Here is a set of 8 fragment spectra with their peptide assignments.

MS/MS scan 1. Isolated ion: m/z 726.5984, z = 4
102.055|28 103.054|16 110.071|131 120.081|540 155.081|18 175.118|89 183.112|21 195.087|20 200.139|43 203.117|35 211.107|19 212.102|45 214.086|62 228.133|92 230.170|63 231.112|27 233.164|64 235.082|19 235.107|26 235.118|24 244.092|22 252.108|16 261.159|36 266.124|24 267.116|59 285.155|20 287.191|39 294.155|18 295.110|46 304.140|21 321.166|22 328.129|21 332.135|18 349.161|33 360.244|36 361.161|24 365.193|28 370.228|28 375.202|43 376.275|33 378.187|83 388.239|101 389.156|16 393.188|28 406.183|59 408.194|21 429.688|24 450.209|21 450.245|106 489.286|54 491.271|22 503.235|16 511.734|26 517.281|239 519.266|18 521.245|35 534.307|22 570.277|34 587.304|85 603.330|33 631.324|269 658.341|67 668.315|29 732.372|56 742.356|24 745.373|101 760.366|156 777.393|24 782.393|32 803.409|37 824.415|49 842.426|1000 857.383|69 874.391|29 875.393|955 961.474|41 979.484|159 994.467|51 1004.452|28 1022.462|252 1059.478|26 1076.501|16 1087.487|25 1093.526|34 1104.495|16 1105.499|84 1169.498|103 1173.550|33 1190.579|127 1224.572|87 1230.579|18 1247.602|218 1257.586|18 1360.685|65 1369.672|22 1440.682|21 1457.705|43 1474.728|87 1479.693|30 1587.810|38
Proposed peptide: (+229.16)-GTENEDFMFLNLGPNHPSSHGAFR (0.90)
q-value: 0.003; Residues whose order the peaks leave open: M8-S19, G21-F23
Peaks accounted for:
m/z 102.055: E immonium
m/z 110.071: H immonium
m/z 120.081: F immonium
m/z 155.081: GP internal
m/z 175.118: y1
m/z 195.087: HG internal
m/z 200.139: LN-CO internal
m/z 212.102: PN internal
m/z 228.133: LN internal
m/z 230.170: cleaved tag
m/z 233.164: FL-CO internal
m/z 235.118: HP internal
m/z 244.092: EN internal
m/z 252.108: NH internal
m/z 261.159: FL internal
m/z 266.124: HGA internal
m/z 285.155: NLG internal
m/z 287.191: b1
m/z 294.155: y5(2+)
m/z 349.161: PNH internal
m/z 360.244: a2
m/z 370.228: b2-H2O
m/z 375.202: FLN internal
m/z 388.239: b2
m/z 406.183: GPNH internal
m/z 450.245: y4
m/z 489.286: a3
m/z 517.281: b3
m/z 570.277: y5-NH3
m/z 587.304: y5
m/z 603.330: a4
m/z 631.324: b4
m/z 732.372: a5
m/z 742.356: b5-H2O
m/z 760.366: b5
m/z 857.383: b6-H2O
m/z 875.393: b6
m/z 994.467: a7
m/z 1004.452: b7-H2O
m/z 1022.462: b7

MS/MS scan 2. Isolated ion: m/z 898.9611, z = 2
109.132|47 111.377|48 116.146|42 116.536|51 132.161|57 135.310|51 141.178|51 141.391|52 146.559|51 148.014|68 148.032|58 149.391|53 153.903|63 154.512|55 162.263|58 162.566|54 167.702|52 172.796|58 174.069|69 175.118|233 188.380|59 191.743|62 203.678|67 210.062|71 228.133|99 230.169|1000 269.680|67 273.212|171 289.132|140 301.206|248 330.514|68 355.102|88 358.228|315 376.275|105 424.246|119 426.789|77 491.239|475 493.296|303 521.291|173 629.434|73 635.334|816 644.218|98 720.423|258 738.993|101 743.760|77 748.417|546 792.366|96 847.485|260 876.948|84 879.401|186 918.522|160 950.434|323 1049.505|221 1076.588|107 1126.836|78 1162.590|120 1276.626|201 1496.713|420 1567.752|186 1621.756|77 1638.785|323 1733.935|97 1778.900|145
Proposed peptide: (+229.16)-AGYNLVASATEGQMR (0.99)
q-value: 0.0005; Residues whose order the peaks leave open: T10-E11, G12-M14
Peaks accounted for:
m/z 175.118: y1
m/z 228.133: NL internal
m/z 230.169: cleaved tag
m/z 273.212: a1
m/z 289.132: y2-NH3
m/z 301.206: b1
m/z 358.228: b2
m/z 491.239: y4
m/z 493.296: a3
m/z 521.291: b3
m/z 635.334: b4
m/z 720.423: a5
m/z 748.417: b5
m/z 792.366: y7
m/z 847.485: b6
m/z 879.401: y8
m/z 918.522: b7
m/z 950.434: y9
m/z 1049.505: y10
m/z 1076.588: b9
m/z 1162.590: y11
m/z 1276.626: y12
m/z 1496.713: y14

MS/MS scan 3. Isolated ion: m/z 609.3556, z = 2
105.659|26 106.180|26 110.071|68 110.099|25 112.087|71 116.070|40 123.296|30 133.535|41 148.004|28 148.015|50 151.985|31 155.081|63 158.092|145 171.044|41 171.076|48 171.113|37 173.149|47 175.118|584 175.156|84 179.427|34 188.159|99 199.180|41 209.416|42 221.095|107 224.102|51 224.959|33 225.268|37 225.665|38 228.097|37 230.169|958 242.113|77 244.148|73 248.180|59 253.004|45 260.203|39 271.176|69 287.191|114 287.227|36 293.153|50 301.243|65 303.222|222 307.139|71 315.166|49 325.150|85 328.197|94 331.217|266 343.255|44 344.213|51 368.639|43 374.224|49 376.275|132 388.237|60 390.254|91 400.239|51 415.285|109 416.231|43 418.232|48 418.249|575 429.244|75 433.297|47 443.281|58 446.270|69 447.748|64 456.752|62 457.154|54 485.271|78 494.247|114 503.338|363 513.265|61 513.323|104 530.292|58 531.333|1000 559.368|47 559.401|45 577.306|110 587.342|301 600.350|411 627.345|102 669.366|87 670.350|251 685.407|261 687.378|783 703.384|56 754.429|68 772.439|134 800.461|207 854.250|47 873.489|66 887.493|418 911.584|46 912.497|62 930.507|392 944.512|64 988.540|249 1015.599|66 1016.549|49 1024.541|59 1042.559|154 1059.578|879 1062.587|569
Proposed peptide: (+229.16)-TSLPGSTGLR (0.99)
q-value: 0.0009; Residues whose order the peaks leave open: P4-G5
Peaks accounted for:
m/z 112.087: R-NH3 immonium
m/z 155.081: PG internal
m/z 158.092: y1-NH3
m/z 171.113: GL internal
m/z 175.118: y1
m/z 224.102: PGS-H2O internal
m/z 230.169: cleaved tag
m/z 242.113: PGS internal
m/z 271.176: y2-NH3
m/z 303.222: a1
m/z 328.197: y3-NH3
m/z 331.217: b1
m/z 390.254: a2
m/z 400.239: b2-H2O
m/z 418.249: b2
m/z 429.244: y4-NH3
m/z 446.270: y4
m/z 503.338: a3
m/z 513.265: PGSTGL internal
m/z 513.323: b3-H2O
m/z 531.333: b3
m/z 600.350: precursor-H2O(2+)
m/z 669.366: y7-H2O
m/z 670.350: y7-NH3
m/z 685.407: b5
m/z 687.378: y7
m/z 754.429: b6-H2O
m/z 772.439: b6
m/z 800.461: y8
m/z 873.489: b7
m/z 887.493: y9
m/z 912.497: b8-H2O
m/z 930.507: b8

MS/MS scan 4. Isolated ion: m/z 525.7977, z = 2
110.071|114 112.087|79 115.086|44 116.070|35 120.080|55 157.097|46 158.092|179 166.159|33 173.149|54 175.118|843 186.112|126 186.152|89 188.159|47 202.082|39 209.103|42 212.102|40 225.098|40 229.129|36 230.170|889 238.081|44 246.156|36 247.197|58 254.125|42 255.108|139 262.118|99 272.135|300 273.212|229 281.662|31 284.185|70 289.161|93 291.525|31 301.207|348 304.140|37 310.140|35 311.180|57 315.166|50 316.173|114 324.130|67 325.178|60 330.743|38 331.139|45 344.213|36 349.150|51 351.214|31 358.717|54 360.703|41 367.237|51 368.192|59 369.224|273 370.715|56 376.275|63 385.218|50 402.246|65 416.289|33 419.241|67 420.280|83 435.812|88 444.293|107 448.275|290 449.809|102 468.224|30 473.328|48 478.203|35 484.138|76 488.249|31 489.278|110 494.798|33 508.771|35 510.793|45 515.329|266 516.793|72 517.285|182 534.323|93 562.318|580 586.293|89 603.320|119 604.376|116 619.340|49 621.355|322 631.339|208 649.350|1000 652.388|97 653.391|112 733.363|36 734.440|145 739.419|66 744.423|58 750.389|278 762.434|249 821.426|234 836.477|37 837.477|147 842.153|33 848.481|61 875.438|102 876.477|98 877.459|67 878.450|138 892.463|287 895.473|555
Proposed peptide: (+229.16)-AFNSLNR (0.99)
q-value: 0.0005; Residues whose order the peaks leave open: none
Peaks accounted for:
m/z 112.087: R-NH3 immonium
m/z 120.080: F immonium
m/z 158.092: y1-NH3
m/z 175.118: y1
m/z 202.082: NS internal
m/z 230.170: cleaved tag
m/z 262.118: FN internal
m/z 272.135: y2-NH3
m/z 273.212: a1
m/z 289.161: y2
m/z 301.207: b1
m/z 315.166: NSL internal
m/z 331.139: FNS-H2O internal
m/z 349.150: FNS internal
m/z 385.218: y3-NH3
m/z 402.246: y3
m/z 420.280: a2
m/z 448.275: b2
m/z 489.278: y4
m/z 516.793: precursor-H2O(2+)
m/z 517.285: precursor-NH3(2+)
m/z 534.323: a3
m/z 562.318: b3
m/z 586.293: y5-NH3
m/z 603.320: y5
m/z 621.355: a4
m/z 631.339: b4-H2O
m/z 649.350: b4
m/z 733.363: y6-NH3
m/z 734.440: a5
m/z 744.423: b5-H2O
m/z 750.389: y6
m/z 762.434: b5
m/z 848.481: a6
m/z 876.477: b6

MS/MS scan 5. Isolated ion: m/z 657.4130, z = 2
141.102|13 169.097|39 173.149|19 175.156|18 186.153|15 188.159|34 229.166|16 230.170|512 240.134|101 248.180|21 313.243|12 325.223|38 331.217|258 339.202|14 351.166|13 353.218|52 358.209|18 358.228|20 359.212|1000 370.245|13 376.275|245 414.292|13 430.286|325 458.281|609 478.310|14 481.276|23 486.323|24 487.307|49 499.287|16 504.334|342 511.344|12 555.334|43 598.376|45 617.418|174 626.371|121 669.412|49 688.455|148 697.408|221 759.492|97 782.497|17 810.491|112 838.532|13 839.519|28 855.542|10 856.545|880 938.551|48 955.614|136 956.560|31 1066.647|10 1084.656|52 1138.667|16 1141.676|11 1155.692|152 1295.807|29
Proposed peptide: (+229.16)-EVPAAIQK(+229.16) (0.99)
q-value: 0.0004; Residues whose order the peaks leave open: none
Peaks accounted for:
m/z 141.102: PA-CO internal
m/z 169.097: PA internal
m/z 230.170: cleaved tag
m/z 240.134: PAA internal
m/z 331.217: a1
m/z 339.202: VPAA internal
m/z 353.218: PAAI internal
m/z 359.212: b1
m/z 376.275: y1
m/z 430.286: a2
m/z 458.281: b2
m/z 478.310: y7(2+)
m/z 481.276: PAAIQ internal
m/z 486.323: y2-H2O
m/z 487.307: y2-NH3
m/z 504.334: y2
m/z 555.334: b3
m/z 598.376: a4
m/z 617.418: y3
m/z 626.371: b4
m/z 669.412: a5
m/z 688.455: y4
m/z 697.408: b5
m/z 759.492: y5
m/z 782.497: a6
m/z 810.491: b6
m/z 839.519: y6-NH3
m/z 856.545: y6
m/z 938.551: b7
m/z 955.614: y7

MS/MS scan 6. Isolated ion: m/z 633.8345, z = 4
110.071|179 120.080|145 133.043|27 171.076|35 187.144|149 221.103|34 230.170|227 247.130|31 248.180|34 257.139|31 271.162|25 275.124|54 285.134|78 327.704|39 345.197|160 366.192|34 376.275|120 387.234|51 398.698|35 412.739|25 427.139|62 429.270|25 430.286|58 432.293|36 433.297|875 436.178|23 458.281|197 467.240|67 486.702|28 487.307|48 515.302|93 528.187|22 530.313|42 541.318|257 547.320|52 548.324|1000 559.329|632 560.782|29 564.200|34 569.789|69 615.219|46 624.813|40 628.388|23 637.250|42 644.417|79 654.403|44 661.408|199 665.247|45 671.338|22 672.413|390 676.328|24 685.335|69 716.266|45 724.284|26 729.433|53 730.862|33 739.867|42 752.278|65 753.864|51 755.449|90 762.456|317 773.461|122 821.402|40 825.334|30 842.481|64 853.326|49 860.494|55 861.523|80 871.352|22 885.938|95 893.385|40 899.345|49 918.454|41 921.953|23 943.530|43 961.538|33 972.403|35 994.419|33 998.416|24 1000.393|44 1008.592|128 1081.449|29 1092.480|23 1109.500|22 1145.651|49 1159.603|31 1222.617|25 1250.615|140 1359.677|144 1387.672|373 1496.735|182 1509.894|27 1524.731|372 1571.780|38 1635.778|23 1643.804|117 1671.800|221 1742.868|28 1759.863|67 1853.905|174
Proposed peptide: (+229.16)-DITLTSTC(+57.02)EHHFVTIDGK(+229.16) (0.99)
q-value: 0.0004; Residues whose order the peaks leave open: C8-E9
Peaks accounted for:
m/z 110.071: H immonium
m/z 120.080: F immonium
m/z 133.043: C(cam) immonium
m/z 230.170: cleaved tag
m/z 247.130: HH-CO internal
m/z 257.139: HF-CO internal
m/z 275.124: HH internal
m/z 285.134: HF internal
m/z 345.197: b1
m/z 376.275: y1
m/z 427.139: C(+57.02)EH internal
m/z 429.270: ITLT internal
m/z 430.286: a2
m/z 433.297: y2
m/z 458.281: b2
m/z 528.187: TC(+57.02)EH internal
m/z 530.313: y3-H2O
m/z 541.318: b3-H2O
m/z 548.324: y3
m/z 559.329: b3
m/z 564.200: C(+57.02)EHH internal
m/z 644.417: a4
m/z 654.403: b4-H2O
m/z 661.408: y4
m/z 672.413: b4
m/z 685.335: b10-H2O(2+)
m/z 753.864: b11-H2O(2+)
m/z 755.449: b5-H2O
m/z 762.456: y5
m/z 773.461: b5
m/z 842.481: b6-H2O
m/z 860.494: b6
m/z 861.523: y6
m/z 885.938: b13(2+)
m/z 921.953: y14-H2O(2+)
m/z 943.530: b7-H2O
m/z 961.538: b7
m/z 1008.592: y7
m/z 1145.651: y8
m/z 1222.617: a9
m/z 1250.615: b9
m/z 1359.677: a10
m/z 1387.672: b10
m/z 1496.735: a11
m/z 1524.731: b11
m/z 1571.780: y11
m/z 1643.804: a12
m/z 1671.800: b12
m/z 1759.863: y13
m/z 1853.905: b14-H2O

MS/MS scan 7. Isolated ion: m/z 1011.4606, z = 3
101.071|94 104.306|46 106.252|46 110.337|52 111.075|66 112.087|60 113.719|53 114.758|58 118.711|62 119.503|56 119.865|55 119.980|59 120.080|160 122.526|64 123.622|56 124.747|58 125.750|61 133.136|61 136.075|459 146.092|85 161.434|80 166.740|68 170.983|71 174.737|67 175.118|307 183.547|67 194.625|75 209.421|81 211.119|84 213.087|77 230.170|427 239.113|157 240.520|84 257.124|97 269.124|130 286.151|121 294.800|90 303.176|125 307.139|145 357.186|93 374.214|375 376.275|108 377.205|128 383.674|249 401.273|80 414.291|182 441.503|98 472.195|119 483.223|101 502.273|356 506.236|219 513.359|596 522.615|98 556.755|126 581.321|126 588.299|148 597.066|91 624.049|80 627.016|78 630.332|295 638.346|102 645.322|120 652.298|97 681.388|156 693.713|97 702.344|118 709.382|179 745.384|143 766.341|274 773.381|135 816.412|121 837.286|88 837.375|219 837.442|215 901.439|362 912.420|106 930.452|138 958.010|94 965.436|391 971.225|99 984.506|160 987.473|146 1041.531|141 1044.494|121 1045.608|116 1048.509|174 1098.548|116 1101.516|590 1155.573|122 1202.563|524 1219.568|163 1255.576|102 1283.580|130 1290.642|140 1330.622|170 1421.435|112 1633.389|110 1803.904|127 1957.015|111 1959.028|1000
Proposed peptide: (+229.16)-M(+15.99)M(+15.99)QGGAQFGGGYQQQQSGGGWQQAQR (0.99)
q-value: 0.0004; Residues whose order the peaks leave open: M2-Q3, F8-G11, Y12-Q14, Q16-S17
Peaks accounted for:
m/z 101.071: Q immonium
m/z 112.087: R-NH3 immonium
m/z 120.080: F immonium
m/z 136.075: Y immonium
m/z 175.118: y1
m/z 230.170: cleaved tag
m/z 257.124: GAQ internal
m/z 286.151: y2-NH3
m/z 303.176: y2
m/z 357.186: y3-NH3
m/z 374.214: y3
m/z 377.205: b1
m/z 502.273: y4
m/z 588.299: b3-CH4SO
m/z 630.332: y5
m/z 645.322: b4-CH4SO
m/z 652.298: b3
m/z 702.344: b5-CH4SO
m/z 766.341: b5
m/z 773.381: b6-CH4SO
m/z 816.412: y6
m/z 837.375: b6
m/z 901.439: b7-CH4SO
m/z 930.452: y8
m/z 965.436: b7
m/z 987.473: y9
m/z 1048.509: b8-CH4SO
m/z 1202.563: y11
m/z 1219.568: b11-CH4SO
m/z 1255.576: a11
m/z 1283.580: b11
m/z 1330.622: y12

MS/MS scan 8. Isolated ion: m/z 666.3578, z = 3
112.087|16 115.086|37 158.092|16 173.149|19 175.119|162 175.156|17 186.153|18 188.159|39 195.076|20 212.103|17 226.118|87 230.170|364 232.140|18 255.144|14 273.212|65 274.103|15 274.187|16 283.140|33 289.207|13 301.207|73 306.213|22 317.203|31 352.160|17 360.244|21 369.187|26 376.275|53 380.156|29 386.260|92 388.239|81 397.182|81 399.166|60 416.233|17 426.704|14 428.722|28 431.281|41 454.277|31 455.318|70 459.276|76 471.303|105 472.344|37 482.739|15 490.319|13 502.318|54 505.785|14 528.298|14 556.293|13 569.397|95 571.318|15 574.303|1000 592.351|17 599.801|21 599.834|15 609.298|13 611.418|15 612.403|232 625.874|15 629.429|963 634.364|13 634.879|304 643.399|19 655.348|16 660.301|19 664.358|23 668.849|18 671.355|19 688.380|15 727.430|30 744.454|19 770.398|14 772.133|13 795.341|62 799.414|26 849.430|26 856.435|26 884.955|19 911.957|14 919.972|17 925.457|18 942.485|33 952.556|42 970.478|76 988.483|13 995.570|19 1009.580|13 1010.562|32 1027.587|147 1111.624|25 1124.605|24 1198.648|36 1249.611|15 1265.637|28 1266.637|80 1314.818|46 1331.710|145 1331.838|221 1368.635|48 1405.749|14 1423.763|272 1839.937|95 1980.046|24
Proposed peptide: (+229.16)-ASADPQGNPWDPK(+229.16)R (0.99)
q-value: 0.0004; Residues whose order the peaks leave open: P9-W10, P12-K13
Peaks accounted for:
m/z 112.087: R-NH3 immonium
m/z 158.092: y1-NH3
m/z 175.119: y1
m/z 212.103: NP internal
m/z 226.118: PQ internal
m/z 230.170: cleaved tag
m/z 273.212: a1
m/z 274.103: SAD internal
m/z 283.140: PQG internal
m/z 301.207: b1
m/z 360.244: a2
m/z 388.239: b2
m/z 397.182: PQGN internal
m/z 399.166: PWD internal
m/z 431.281: a3
m/z 455.318: PK(+229.16) internal
m/z 459.276: b3
m/z 505.785: y6-NH3(2+)
m/z 556.293: b4-H2O
m/z 571.318: y7(2+)
m/z 574.303: b4
m/z 599.834: y8(2+)
m/z 611.418: y3-H2O
m/z 612.403: y3-NH3
m/z 629.429: y3
m/z 655.348: y9-NH3(2+)
m/z 671.355: b5
m/z 727.430: y4-NH3
m/z 744.454: y4
m/z 799.414: b6
m/z 856.435: b7
m/z 942.485: a8
m/z 970.478: b8
m/z 1009.580: y6-H2O
m/z 1010.562: y6-NH3
m/z 1027.587: y6
m/z 1124.605: y7-NH3
m/z 1198.648: y8
m/z 1368.635: b11
m/z 1405.749: y10-H2O
m/z 1423.763: y10

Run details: Digestion of the proteins employed trypsin. These spectra were measured on Orbitrap Fusion Lumos.